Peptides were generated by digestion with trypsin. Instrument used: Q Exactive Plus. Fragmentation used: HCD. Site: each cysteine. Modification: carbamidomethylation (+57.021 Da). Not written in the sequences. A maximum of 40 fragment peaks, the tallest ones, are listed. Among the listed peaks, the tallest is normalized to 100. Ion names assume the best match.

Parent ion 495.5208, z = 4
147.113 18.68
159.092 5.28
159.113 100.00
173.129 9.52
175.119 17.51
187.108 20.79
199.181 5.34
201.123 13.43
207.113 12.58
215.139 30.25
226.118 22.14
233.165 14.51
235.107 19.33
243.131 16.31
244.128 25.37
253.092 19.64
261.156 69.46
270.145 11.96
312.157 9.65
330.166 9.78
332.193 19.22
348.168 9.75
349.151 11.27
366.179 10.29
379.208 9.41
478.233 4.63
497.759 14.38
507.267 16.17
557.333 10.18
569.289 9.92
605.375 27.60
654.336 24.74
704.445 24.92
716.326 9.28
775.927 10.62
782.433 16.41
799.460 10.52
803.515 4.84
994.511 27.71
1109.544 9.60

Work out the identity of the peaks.
175.119 y_1 +R
379.208 y_3 +FG
507.267 y_4 +Q
654.336 y_5 +F
782.433 y_6 +K
994.511 y_8 +PD
497.759 y_8++
1109.544 y_9 +D
775.927 y_13++
187.108 b_2 +SV
159.113 a_2
312.157 LES-H2O internal
330.166 LES internal

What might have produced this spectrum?
1) SVLESLIKDPDKFQFGR	0.99

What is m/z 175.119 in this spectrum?
It is y_1 at m/z 175.119: the last residue (R), charge 1+.

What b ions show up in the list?
b2.